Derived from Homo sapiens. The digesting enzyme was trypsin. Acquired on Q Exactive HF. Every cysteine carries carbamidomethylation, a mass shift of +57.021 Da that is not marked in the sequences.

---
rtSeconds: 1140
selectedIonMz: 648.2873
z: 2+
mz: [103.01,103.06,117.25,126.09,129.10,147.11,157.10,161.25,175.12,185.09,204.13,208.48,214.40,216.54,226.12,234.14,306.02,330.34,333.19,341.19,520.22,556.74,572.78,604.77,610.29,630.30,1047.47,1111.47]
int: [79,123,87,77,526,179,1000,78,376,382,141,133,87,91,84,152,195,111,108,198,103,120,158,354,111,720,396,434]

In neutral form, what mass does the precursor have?
Evaluating 2 × (m/z − 1.00728) gives 1294.560 Da.

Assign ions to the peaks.
y1 at 147.11; y2 at 204.13; y3 at 341.19; y6 at 610.29; y10 at 1111.47; y11²⁺ at 604.77; b2 at 185.09; y1-H2O at 129.10; a2 at 157.10; int PQ at 226.12

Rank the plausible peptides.
SPPQM[Oxidation]EGPDHGK (high)

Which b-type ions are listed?
b2.